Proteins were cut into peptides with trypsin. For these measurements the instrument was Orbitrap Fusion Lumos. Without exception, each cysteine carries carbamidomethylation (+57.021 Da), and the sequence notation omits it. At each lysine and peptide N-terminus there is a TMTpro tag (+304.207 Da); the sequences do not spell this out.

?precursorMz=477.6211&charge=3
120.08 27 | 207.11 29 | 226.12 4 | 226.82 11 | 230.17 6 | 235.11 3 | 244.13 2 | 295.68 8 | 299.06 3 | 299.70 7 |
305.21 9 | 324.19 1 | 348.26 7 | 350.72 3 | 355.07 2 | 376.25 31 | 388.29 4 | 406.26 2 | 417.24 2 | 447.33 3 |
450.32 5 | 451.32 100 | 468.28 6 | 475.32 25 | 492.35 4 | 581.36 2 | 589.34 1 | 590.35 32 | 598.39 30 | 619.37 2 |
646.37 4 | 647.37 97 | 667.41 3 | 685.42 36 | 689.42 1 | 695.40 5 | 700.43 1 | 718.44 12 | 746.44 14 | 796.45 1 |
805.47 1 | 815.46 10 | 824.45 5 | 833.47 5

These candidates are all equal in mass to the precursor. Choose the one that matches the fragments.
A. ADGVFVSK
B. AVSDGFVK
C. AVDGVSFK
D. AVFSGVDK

Chosen: C (AVDGVSFK).

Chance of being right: 0.99
Fragment assignments:
y1 451.32
y2 598.39
y2(2+) 299.70
y3 685.42
b1 376.25
b2 475.32
b3 590.35
b4 647.37
b5 746.44
b6 833.47
y2-NH3 581.36
y3-H2O 667.41
b6-H2O 815.46
a1 348.26
a2 447.33
a4 619.37
a5 718.44
a6 805.47
internal-SF-CO 207.11
internal-GVS-H2O 226.12
internal-SF 235.11
internal-GVS 244.13
imm F 120.08
intact tag 305.21